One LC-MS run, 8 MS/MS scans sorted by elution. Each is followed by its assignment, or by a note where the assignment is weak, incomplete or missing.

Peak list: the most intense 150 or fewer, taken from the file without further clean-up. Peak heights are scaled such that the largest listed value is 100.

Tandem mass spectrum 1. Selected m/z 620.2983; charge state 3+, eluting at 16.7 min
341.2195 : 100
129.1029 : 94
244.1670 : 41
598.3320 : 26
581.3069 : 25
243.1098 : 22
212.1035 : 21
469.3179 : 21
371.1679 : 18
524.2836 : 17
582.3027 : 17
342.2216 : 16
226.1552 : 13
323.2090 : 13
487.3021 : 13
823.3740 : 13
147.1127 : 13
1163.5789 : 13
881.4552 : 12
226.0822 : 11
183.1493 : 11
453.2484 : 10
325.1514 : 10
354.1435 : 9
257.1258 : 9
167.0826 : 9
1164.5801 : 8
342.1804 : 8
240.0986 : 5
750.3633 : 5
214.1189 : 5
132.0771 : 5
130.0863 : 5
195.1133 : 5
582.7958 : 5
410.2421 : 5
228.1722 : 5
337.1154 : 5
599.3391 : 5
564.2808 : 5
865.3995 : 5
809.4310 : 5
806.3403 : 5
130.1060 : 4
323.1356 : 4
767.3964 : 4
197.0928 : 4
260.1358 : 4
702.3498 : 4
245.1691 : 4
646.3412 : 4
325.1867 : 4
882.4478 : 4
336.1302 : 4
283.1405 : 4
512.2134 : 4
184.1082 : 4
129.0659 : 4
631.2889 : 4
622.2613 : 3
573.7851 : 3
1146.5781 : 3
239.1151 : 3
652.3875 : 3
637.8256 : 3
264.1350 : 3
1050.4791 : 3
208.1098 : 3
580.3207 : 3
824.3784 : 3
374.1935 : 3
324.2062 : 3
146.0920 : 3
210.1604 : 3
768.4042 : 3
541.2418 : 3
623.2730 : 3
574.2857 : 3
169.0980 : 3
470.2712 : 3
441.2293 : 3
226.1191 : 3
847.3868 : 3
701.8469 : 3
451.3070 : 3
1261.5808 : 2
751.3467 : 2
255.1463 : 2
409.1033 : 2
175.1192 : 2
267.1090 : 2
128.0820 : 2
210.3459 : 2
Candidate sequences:
- KVNQQPNANDKNS[+79.9663]PPK (0.99)
Calculated mass: 1857.8734 Da
Precursor error: -0.2 ppm
Protein: Ubiquitin carboxyl-terminal hydrolase 14 (Usp14, Q9JMA1)
Residues: 381-396
Interpreted peaks:
y1	147.1127
y2	244.1670
y3	341.2195
y5	622.2613
y6	750.3633
y7	865.3995
y9	1050.4791
y11	1261.5808
y11^2	631.2889
b2	228.1722
b4	470.2712
b5	598.3320
b7	809.4310
y1-18	129.1029
y1-17	130.0863
y2-18	226.1552
y3-18	323.2090
y4-98	410.2421
y5-98	524.2836
y6-98	652.3875
y7-98	767.3964
y7-18	847.3868
y8-98	881.4552
y8-98^2	441.2293
y11-98	1163.5789
y11-98^2	582.3027
b2-18	210.1604
b3-18	324.2062
b3-17	325.1867
b4-17	453.2484
b5-18	580.3207
b5-17	581.3069
int(PN-28)	184.1082
int(PP)	195.1133
int(PN)	212.1035
int(VN)	214.1189
int(QP)	226.1191
int(NQ)	243.1098
int(QQ)	257.1258
int(PNA)	283.1405
int(VNQ)	342.1804
int(NQQ)	371.1679
int(PNAND)	512.2134
y1-18 isotope	130.1060
y2 isotope	245.1691
y3 isotope	342.2216
b5 isotope	599.3391
y7-98 isotope	768.4042
y11-98 isotope	1164.5801

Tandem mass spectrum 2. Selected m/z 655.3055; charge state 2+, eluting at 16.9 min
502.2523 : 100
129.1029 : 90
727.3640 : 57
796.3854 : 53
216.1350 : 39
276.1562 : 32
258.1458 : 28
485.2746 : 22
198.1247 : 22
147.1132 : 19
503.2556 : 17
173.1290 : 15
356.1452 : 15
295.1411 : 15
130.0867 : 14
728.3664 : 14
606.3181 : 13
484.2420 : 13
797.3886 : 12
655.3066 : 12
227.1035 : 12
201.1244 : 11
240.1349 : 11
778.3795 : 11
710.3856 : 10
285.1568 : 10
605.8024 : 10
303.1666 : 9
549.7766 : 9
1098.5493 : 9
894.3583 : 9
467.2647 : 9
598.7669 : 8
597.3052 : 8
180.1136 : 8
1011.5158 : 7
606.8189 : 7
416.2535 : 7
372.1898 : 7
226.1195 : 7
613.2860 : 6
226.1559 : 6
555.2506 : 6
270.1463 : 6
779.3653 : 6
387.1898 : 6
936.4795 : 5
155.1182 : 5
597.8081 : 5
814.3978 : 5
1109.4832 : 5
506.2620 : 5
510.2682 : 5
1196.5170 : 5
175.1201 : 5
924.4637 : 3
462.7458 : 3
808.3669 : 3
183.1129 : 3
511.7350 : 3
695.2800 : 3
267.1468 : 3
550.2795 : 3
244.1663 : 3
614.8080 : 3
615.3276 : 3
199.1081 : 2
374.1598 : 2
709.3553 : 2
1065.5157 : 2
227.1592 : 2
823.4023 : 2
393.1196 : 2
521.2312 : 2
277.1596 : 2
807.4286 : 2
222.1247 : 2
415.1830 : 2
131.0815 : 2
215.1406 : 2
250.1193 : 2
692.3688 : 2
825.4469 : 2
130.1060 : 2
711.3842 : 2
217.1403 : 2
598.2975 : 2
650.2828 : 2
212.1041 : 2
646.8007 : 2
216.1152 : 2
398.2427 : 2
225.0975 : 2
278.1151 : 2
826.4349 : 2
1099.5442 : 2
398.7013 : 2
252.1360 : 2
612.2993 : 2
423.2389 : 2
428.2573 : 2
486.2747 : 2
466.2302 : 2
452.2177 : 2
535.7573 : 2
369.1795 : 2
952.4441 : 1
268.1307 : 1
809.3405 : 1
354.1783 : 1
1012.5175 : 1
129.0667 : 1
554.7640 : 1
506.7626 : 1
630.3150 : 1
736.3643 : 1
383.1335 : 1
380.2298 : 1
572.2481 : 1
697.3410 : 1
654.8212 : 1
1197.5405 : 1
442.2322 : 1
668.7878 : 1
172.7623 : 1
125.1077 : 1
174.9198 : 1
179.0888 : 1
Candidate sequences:
- ISSKS[+79.9663]PQPEEK (0.99)
Calculated mass: 1308.5963 Da
Precursor error: +0.1 ppm
Protein: Proliferation marker protein Ki-67 (Mki67, E9PVX6)
Residues: 2645-2655
Interpreted peaks:
y1	147.1132
y2	276.1562
y4	502.2523
y5	630.3150
y6	727.3640
y7	894.3583
y8^2	511.7350
y9	1109.4832
y9^2	555.2506
y10	1196.5170
y10^2	598.7669
b2	201.1244
b4	416.2535
b7	808.3669
y1-18	129.1029
y1-17	130.0867
y2-18	258.1458
y3-18	387.1898
y4-18	484.2420
y5-18	612.2993
y5-17	613.2860
y6-18	709.3553
y7-98	796.3854
y7-98^2	398.7013
y8-98^2	462.7458
y9-98	1011.5158
y9-98^2	506.2620
y10-98	1098.5493
y10-98^2	549.7766
b2-18	183.1129
b3-18	270.1463
b4-18	398.2427
b5-98	485.2746
b7-98	710.3856
b8-98	807.4286
b9-98	936.4795
b10-98	1065.5157
a2	173.1290
parent-98^2	606.3181
parent-17^2	646.8007
parent^2	655.3066
int(PQ-28)	198.1247
int(PE-28)	199.1081
int(SK)	216.1350
int(PQ)	226.1195
int(PE)	227.1035
int(SSK-18)	285.1568
int(SSK)	303.1666
int(PEE)	356.1452
int(SKS[+79.9663])	383.1335
int(S[+79.9663]PQ)	393.1196
int(PQPE)	452.2177
y1-18 isotope	130.1060
int(SK) isotope	217.1403
y2 isotope	277.1596
b5-98 isotope	486.2747
y4 isotope	503.2556
y9-98^2 isotope	506.7626
y10-98^2 isotope	550.2795
parent-98^2 isotope	606.8189
b7-98 isotope	711.3842
y6 isotope	728.3664
y7-98 isotope	797.3886
y9-98 isotope	1012.5175
y10-98 isotope	1099.5442

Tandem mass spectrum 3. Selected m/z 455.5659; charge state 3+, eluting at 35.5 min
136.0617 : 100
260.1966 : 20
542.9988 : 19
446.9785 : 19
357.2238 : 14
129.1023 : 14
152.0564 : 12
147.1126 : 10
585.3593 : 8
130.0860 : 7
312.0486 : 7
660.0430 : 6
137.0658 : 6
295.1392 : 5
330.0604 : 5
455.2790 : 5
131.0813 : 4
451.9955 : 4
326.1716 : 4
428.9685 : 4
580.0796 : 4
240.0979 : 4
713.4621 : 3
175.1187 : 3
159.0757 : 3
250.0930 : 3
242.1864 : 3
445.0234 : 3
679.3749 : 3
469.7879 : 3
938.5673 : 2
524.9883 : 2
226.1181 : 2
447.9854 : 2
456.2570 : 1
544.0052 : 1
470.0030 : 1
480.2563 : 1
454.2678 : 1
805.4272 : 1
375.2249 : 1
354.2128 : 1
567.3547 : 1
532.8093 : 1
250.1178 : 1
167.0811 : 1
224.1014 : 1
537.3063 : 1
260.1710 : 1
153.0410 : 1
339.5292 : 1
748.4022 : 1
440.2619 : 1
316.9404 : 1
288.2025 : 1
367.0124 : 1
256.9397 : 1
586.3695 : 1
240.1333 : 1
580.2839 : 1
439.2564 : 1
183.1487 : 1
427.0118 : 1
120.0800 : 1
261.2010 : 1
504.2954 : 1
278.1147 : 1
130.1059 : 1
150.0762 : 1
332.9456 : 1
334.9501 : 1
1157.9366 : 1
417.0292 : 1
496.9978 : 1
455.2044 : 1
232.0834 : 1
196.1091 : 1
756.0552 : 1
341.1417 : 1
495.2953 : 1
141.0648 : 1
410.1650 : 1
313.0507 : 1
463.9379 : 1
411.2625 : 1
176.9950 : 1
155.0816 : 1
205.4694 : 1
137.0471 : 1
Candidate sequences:
- ASTS[+79.9663]PQKPLDLK (0.80)
- AST[+79.9663]SPQKPLDLK (0.10)
Protein: Nuclear receptor corepressor 2 (Ncor2, Q9WU42)
Residues: 952-963
Interpreted peaks (top candidate):
y1	147.1126
y2	260.1966
y3	375.2249
y5	585.3593
y6	713.4621
y8	938.5673
y8^2	469.7879
b2	159.0757
y1-18	129.1023
y1-17	130.0860
y2-18	242.1864
y5-18	567.3547
y9-98^2	504.2954
b2-18	141.0648
a2	131.0813
y1-18 isotope	130.1059
y2 isotope	261.2010

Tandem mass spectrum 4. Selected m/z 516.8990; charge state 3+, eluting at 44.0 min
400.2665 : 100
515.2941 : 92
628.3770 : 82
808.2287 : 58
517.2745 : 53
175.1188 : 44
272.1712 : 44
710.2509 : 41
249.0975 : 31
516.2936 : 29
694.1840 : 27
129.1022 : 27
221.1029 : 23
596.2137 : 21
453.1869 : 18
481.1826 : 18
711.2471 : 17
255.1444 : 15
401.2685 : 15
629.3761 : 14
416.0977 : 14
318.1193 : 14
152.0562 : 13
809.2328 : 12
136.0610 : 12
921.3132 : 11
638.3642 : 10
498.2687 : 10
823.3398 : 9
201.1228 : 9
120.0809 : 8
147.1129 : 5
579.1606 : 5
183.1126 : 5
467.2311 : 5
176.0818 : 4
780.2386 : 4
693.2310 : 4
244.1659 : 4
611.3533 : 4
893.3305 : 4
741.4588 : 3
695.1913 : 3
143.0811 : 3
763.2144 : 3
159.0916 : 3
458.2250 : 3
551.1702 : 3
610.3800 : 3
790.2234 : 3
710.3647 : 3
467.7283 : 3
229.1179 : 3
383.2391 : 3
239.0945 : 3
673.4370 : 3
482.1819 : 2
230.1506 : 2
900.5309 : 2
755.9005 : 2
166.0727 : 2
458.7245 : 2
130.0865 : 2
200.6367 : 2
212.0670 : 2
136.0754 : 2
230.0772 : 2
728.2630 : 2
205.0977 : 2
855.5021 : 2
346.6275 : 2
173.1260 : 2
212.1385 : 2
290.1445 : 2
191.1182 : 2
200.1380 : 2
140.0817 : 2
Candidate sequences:
- [-17.0265]-QHS[+79.9663]YDNILDKPR (0.99)
Calculated mass: 1547.6770 Da
Precursor error: -1.2 ppm
Protein: Glutamate receptor ionotropic, NMDA 2A (Grin2a, P35436)
Residues: 1289-1300
Interpreted peaks:
y1	175.1188
y2	272.1712
y3	400.2665
y3^2	200.6367
y4	515.2941
y5	628.3770
y6	741.4588
y7	855.5021
b2	249.0975
b3	416.0977
b4	579.1606
b5	694.1840
b6	808.2287
b7	921.3132
y2-17	255.1444
y3-17	383.2391
y4-17	498.2687
y5-17	611.3533
b3-98	318.1193
b4-98	481.1826
b5-98	596.2137
b6-98	710.2509
b6-18	790.2234
b7-98	823.3398
a2	221.1029
a6	780.2386
int(LD-28)	201.1228
int(LD)	229.1179
int(DN)	230.0772
Imm-Y	136.0754
y3 isotope	401.2685
b4-98 isotope	482.1819
y4 isotope	516.2936
y5 isotope	629.3761
b5 isotope	695.1913
b6 isotope	809.2328

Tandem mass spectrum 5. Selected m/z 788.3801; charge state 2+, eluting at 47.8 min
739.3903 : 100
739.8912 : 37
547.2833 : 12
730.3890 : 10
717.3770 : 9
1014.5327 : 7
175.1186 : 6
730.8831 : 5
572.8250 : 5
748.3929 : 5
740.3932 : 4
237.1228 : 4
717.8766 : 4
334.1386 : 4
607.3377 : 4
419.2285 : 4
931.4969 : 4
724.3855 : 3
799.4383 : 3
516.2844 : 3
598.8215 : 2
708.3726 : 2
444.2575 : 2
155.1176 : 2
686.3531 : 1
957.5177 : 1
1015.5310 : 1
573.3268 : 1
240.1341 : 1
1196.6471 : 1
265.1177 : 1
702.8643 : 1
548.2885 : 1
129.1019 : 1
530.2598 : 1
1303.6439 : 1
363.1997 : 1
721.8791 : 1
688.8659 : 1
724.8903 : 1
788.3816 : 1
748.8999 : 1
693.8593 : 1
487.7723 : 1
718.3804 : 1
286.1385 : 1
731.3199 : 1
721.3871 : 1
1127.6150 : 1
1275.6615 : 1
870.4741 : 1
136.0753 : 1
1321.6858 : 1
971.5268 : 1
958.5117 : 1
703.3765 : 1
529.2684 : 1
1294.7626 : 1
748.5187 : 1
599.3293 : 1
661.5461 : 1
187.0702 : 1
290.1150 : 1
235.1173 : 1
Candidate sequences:
- TYS[+79.9663]LGSALRPSTSR (0.90)
Calculated mass: 1574.7454 Da
Precursor error: +0.2 ppm
Protein: Vimentin (Vim, P20152)
Residues: 37-50
Interpreted peaks:
y1	175.1186
y3	363.1997
y5	547.2833
y6	703.3765
y8^2	444.2575
y9^2	487.7723
y10^2	516.2844
y11^2	572.8250
b2	265.1177
y5-18	529.2684
y5-17	530.2598
y6-17	686.3531
y7-17	799.4383
y8-17	870.4741
y9-17	957.5177
y10-17	1014.5327
y11-17	1127.6150
y12-98^2	607.3377
y13-98^2	688.8659
b3-98	334.1386
b9-98	931.4969
a2	237.1228
parent-98^2	739.3903
parent^2	788.3816
int(PST)	286.1385
Imm-Y	136.0753
y5 isotope	548.2885
y11^2 isotope	573.3268
parent-98^2 isotope	739.8912
parent-98^2 2nd isotope	740.3932
y10-17 isotope	1015.5310

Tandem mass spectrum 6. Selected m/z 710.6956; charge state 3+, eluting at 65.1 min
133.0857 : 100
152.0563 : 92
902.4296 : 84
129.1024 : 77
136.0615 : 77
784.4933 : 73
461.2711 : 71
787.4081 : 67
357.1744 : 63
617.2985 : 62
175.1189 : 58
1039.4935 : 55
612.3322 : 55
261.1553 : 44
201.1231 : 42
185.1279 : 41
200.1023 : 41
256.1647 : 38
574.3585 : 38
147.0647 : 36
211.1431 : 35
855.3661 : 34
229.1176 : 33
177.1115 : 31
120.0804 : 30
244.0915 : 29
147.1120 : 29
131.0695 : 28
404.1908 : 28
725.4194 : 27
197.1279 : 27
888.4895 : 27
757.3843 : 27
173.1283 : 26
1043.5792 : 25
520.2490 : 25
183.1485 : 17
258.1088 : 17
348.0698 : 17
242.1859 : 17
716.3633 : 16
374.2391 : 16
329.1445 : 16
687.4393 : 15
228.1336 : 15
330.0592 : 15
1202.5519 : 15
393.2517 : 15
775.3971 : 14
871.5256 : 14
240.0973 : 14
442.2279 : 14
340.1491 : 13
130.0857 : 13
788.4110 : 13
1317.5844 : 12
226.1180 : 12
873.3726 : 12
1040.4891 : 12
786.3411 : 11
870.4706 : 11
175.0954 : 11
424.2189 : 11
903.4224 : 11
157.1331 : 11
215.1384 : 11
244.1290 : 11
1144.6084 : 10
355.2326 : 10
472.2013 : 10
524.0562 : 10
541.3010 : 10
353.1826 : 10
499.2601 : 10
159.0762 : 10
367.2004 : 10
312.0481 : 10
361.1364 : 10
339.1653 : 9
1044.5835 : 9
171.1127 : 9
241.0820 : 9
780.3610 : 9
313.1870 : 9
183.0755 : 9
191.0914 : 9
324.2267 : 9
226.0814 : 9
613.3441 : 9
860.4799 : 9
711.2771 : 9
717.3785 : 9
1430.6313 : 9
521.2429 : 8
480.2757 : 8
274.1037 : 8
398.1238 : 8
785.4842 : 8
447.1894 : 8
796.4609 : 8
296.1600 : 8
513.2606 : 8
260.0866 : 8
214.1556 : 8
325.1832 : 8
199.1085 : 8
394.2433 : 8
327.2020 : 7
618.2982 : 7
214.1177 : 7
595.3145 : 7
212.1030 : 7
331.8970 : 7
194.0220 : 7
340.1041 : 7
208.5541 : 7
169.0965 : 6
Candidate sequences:
- KLS[+79.9663]FTESLTGDSPLLSLNK (0.80)
- KLSFT[+79.9663]ESLTGDSPLLSLNK (0.20)
Protein: Nuclear factor NF-kappa-B p105 subunit (Nfkb1, P25799)
Residues: 938-956
Interpreted peaks (top candidate):
y1	147.1120
y2	261.1553
y3	374.2391
y4	461.2711
y5	574.3585
y6	687.4393
y7	784.4933
y8	871.5256
y10	1043.5792
y11	1144.6084
b2	242.1859
b6	786.3411
b7	873.3726
y1-18	129.1024
y1-17	130.0857
y2-17	244.1290
b7-98	775.3971
b7-18	855.3661
b8-98	888.4895
int(GDS)	260.0866
int(TGD)	274.1037
int(PLL)	324.2267
int(TGDS)	361.1364
Imm-F	120.0804
y10 isotope	1044.5835

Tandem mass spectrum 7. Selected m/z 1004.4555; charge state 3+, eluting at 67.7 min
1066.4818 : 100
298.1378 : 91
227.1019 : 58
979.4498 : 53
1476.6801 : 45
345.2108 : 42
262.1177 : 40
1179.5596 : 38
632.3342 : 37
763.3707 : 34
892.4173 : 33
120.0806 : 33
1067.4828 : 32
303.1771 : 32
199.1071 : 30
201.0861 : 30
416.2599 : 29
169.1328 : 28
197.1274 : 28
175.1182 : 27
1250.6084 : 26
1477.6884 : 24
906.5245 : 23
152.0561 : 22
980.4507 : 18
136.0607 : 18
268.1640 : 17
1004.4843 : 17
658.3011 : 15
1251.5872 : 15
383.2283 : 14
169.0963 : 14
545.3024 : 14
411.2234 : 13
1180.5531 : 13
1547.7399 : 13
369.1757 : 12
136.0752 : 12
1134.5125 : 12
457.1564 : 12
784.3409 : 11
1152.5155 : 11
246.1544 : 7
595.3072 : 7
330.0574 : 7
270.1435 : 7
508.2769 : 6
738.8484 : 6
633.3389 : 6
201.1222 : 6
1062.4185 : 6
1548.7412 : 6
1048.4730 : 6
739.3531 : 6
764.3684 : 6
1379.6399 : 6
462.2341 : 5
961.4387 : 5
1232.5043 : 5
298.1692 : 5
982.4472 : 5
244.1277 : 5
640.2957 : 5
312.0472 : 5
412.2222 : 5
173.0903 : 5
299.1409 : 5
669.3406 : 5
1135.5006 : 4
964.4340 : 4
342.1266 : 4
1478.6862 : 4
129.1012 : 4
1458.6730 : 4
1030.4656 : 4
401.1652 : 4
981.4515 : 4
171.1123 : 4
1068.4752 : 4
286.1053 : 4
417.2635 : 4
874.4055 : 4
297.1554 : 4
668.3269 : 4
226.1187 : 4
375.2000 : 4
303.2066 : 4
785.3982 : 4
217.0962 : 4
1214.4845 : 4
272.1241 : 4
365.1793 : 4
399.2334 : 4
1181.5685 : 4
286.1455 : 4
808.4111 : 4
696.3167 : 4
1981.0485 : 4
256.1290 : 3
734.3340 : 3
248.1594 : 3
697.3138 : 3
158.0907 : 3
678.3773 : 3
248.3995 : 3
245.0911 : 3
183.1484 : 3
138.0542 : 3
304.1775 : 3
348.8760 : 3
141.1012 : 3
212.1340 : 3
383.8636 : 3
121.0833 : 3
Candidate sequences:
- AEAESGLGS[+79.9663]PTSTPVAPEALSSEMSELGAR (0.75)
- AEAESGLGSPTST[+79.9663]PVAPEALSSEMSELGAR (0.10)
- AEAESGLGSPTS[+79.9663]TPVAPEALSSEMSELGAR (0.05)
- AEAES[+79.9663]GLGSPTSTPVAPEALSSEMSELGAR (0.05)
Protein: Calmodulin-regulated spectrin-associated protein 3 (Camsap3, Q80VC9)
Residues: 578-607
Interpreted peaks (top candidate):
y1	175.1182
y2	246.1544
y3	303.1771
y4	416.2599
y5	545.3024
y6	632.3342
y7	763.3707
y8	892.4173
y9	979.4498
y10	1066.4818
y11	1179.5596
y12	1250.6084
y13	1379.6399
y14	1476.6801
y14^2	738.8484
y15	1547.7399
b2	201.0861
b3	272.1241
b4	401.1652
b7	658.3011
y1-17	158.0907
y3-17	286.1455
y4-17	399.2334
y8-18	874.4055
y9-18	961.4387
y10-18	1048.4730
y14-18	1458.6730
b7-18	640.2957
b9-98	784.3409
b11-98	982.4472
b11-18	1062.4185
a2	173.0903
a3	244.1277
int(AP-28)	141.1012
int(AP)	169.0963
int(PV-28)	169.1328
int(GL)	171.1123
int(PV)	197.1274
int(PT)	199.1071
int(LS)	201.1222
int(PE)	227.1019
int(PVA)	268.1640
int(APE)	298.1378
int(APEA)	369.1757
int(PEAL)	411.2234
int(APE) isotope	299.1409
y3 isotope	304.1775
y4 isotope	417.2635
y6 isotope	633.3389
y14^2 isotope	739.3531
y7 isotope	764.3684
y9 isotope	980.4507
y9 2nd isotope	981.4515
y10 isotope	1067.4828
y11 isotope	1180.5531
y14 isotope	1477.6884
y14 2nd isotope	1478.6862
y15 isotope	1548.7412

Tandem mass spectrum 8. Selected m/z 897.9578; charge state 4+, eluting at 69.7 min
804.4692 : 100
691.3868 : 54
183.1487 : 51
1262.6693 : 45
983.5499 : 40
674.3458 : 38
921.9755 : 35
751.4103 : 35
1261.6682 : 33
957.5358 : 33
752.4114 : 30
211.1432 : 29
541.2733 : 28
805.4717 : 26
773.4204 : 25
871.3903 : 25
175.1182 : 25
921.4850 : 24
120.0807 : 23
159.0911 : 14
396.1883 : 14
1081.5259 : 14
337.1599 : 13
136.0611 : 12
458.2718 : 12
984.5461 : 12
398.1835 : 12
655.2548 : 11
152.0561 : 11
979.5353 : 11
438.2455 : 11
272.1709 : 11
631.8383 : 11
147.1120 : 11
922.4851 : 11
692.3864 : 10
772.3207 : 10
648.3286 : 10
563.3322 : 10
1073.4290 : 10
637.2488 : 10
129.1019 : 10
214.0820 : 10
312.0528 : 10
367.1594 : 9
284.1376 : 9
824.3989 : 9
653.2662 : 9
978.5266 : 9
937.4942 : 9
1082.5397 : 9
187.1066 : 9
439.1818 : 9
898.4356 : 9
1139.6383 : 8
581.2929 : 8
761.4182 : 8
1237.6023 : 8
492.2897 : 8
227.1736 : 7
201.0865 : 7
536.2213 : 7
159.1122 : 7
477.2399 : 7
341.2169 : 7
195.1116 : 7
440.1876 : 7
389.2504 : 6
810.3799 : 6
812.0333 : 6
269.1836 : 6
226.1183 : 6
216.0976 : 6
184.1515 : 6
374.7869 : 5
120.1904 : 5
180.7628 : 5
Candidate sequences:
- LIQHAQIPPEDSEIITNMAHLGVPIVTDS[+79.9663]TLR (0.85)
Calculated mass: 3587.8059 Da
Precursor error: -1.1 ppm
Protein: Syntaxin-binding protein 1 (Stxbp1, O08599)
Residues: 426-457
Interpreted peaks:
y1	175.1182
y3	389.2504
y6	772.3207
y7	871.3903
y9	1081.5259
y9^2	541.2733
y11	1237.6023
b2	227.1736
b4	492.2897
b5	563.3322
b6	691.3868
b7	804.4692
y4-98	458.2718
y5-18	653.2662
y6-98	674.3458
y7-98	773.4204
y9-98	983.5499
y11-98	1139.6383
int(QHA)	337.1599
int(PPED)	439.1818
int(PPEDSE)	655.2548
b6 isotope	692.3864
b7 isotope	805.4717
y9-98 isotope	984.5461

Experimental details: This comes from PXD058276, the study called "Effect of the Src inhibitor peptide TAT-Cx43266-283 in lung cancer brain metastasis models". Sample organism: Mus musculus. Sample details: extract: phosphopeptides (titanium dioxide enrichment). The proteins underwent trypsin digestion. Source instrument: Q Exactive.